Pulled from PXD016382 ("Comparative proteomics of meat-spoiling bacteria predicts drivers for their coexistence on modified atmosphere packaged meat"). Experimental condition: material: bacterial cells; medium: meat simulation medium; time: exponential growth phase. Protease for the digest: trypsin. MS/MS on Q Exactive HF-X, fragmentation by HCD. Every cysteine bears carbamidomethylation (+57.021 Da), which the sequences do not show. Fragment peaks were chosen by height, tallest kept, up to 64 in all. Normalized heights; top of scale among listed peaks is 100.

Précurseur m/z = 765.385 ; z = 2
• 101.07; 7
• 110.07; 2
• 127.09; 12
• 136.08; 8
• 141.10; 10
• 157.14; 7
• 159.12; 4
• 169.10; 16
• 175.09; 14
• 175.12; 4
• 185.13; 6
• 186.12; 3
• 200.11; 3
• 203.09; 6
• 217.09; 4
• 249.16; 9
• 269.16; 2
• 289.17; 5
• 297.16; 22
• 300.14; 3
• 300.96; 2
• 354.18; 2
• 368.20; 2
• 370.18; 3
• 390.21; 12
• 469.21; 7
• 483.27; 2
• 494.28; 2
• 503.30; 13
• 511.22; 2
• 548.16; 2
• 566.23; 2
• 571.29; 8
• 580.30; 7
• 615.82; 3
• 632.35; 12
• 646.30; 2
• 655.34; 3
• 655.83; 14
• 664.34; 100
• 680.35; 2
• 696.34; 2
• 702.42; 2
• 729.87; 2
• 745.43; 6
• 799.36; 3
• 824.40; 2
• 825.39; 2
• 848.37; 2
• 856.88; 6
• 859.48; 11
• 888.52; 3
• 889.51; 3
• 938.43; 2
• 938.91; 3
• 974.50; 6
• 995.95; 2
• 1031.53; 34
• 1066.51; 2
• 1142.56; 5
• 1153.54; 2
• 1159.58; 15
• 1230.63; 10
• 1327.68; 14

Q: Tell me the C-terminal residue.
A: It is arginine (R).

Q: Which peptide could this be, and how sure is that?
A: AMPAQGDNLELTNR
Probability correct: 0.99

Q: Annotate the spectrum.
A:
y1	175.12
y2	289.17
y3	390.21
y4	503.30
y5	632.35
y6	745.43
y7	859.48
y8	974.50
y9	1031.53
y10	1159.58
y10++	580.30
y11	1230.63
y11++	615.82
y12	1327.68
y12++	664.34
y13++	729.87
b2	203.09
b3	300.14
y10-NH3	1142.56
y10-H2O++	571.29
y12-H2O++	655.34
y12-NH3++	655.83
a2	175.09
PA-CO internal	141.10
PA internal	169.10
AQ internal	200.11
PAQ internal	297.16
PAQG internal	354.18
PAQGD internal	469.21
imm(Q)	101.07

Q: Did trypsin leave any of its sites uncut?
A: Missed sites: 0.

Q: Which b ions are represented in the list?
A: b2 and b3.

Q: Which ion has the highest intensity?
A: m/z: 664.34 | Ion: y12++ | Description: the last 12 residues (PAQGDNLELTNR), charge 2+